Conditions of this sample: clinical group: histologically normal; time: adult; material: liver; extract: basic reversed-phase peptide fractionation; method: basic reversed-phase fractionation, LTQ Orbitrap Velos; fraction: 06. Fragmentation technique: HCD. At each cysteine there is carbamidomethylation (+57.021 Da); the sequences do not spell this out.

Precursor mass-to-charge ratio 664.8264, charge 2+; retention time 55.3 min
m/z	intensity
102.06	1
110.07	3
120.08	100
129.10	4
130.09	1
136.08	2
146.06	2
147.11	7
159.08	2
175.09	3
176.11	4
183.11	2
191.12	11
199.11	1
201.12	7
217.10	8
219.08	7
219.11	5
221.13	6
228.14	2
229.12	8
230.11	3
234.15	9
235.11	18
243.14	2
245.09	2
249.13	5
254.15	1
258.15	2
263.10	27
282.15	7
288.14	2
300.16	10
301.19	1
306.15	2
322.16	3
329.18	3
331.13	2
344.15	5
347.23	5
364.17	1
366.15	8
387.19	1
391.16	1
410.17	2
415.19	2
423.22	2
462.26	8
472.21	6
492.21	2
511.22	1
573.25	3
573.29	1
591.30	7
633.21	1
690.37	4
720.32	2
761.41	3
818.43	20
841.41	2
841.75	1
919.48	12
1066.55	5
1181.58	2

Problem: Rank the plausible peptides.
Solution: FDFTGAVEDISK
Confidence: 0.99
Other possibilities: none

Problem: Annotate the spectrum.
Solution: immonium F 120.08 | b2 263.10 | y8 818.43 | a2 235.11 | y9 919.48 | internal AVE 300.16 | y2 234.15 | internal VE 229.12 | y4 462.26 | internal IS 201.12 | y5 591.30 | y1 147.11 | internal AVE-H2O 282.15 | internal FT-CO 221.13 | y3 347.23 | y10 1066.55 | internal VED 344.15 | internal FT 249.13 | y6 690.37 | y1-H2O 129.10 | y7 761.41 | internal TGA 230.11 | internal TGAV 329.18 | b3 410.17 | internal FTG-H2O 288.14 | internal FTG 306.15 | internal AVED 415.19 | internal GAV 228.14 | internal IS-H2O 183.11 | internal TG 159.08 | y11 1181.58 | b2-H2O 245.09 | immonium E 102.06 | b4 511.22 | y5-H2O 573.29 | y1-NH3 130.09

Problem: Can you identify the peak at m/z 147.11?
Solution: The peak at m/z 147.11 is y1: the last residue (K), charge 1+.

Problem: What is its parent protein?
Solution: Aspartate aminotransferase, mitochondrial (GOT2, P00505), residues 189 to 200.

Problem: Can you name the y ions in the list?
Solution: y1, y2, y3, y4, y5, y6, y7, y8, y9, y10 and y11.

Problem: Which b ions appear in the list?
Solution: b2, b3 and b4.